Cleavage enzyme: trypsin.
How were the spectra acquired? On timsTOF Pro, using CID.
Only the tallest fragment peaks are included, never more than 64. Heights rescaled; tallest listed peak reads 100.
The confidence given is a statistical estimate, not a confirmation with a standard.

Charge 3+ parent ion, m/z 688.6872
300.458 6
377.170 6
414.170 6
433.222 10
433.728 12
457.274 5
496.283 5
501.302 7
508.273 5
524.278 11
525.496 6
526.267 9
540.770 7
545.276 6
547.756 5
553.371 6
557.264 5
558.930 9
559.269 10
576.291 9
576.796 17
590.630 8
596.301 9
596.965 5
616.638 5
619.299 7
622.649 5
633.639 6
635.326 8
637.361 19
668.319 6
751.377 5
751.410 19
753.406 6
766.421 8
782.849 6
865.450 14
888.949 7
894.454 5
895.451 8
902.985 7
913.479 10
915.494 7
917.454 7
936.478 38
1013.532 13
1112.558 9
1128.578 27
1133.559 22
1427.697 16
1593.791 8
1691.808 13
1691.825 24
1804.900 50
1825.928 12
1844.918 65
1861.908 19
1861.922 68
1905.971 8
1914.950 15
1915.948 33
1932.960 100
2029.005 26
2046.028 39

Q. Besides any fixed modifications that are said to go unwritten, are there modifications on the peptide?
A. Nope.

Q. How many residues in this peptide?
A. Residues: 19.

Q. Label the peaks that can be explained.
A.
501.302,y5
766.421,y7 +QH
913.479,y8 +F
1128.578,y10 +NT
1427.697,y13 +NNA
1825.928,y17
524.278,b5
637.361,b6 +I
751.410,b7 +N
865.450,b8 +N
433.222,b8^2
936.478,b9 +A
576.291,b11^2 +NT
1691.825,b15
1804.900,b16 +L
1861.922,b17 +G
1932.960,b18 +A
1593.791,y15-H2O
1133.559,b11-H2O
894.454,b16-NH3^2
1844.918,b17-NH3
1914.950,b18-H2O
1915.948,b18-NH3
496.283,a5
414.170,NNAN internal

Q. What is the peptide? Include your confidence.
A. THTIAINNANTFQHQLGAL, 0.99

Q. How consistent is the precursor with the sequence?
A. From the calculated m/z, 688.6922, an error of -7.3 ppm follows.